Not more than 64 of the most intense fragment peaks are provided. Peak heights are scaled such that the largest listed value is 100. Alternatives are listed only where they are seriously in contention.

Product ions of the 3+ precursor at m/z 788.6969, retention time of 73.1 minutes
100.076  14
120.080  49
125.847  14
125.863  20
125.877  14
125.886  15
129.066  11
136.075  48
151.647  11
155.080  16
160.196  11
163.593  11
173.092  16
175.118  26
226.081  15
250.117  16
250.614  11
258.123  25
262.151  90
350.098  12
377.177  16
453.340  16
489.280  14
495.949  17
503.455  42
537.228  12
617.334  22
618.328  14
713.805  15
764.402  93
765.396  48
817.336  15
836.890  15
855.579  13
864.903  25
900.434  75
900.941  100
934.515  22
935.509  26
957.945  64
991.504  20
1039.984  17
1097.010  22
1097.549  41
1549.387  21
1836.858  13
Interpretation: ATNYN(deam)AGDRSTDYGIFQINSR
How sure: 85%
Other candidates: none found
Chemical formula: C100H150N30O37
Calculated mass: 2363.0778 Da
Mass error: -3.8 ppm
Order not shown by the fragments: A1-T2, N3-Y4, G7-Y13, G14-I15, I18-N19
What each peak is:
100.076  14 none
120.080  49 imm(F)
125.847  14 none
125.863  20 none
125.877  14 none
125.886  15 none
129.066  11 int(AG)
136.075  48 imm(Y)
151.647  11 none
155.080  16 b2-H2O
160.196  11 none
163.593  11 none
173.092  16 b2
175.118  26 y1
226.081  15 none
250.117  16 none
250.614  11 none
258.123  25 none
262.151  90 y2
350.098  12 none
377.177  16 none
453.340  16 none
489.280  14 y4
495.949  17 none
503.455  42 none
537.228  12 none
617.334  22 y5
618.328  14 none
713.805  15 none
764.402  93 y6
765.396  48 none
817.336  15 none
836.890  15 none
855.579  13 none
864.903  25 y15^2+
900.434  75 y16^2+
900.941  100 y16^2+ isotope
934.515  22 y8
935.509  26 none
957.945  64 y17^2+
991.504  20 none
1039.984  17 none
1097.010  22 none
1097.549  41 none
1549.387  21 none
1836.858  13 none

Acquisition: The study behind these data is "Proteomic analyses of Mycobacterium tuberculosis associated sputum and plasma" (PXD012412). The study covers Mycobacterium tuberculosis and Homo sapiens. Sample details: extract: FASP tryptic digest. The digest was prepared with trypsin. MS2 spectra: HCD, acquired on Q Exactive.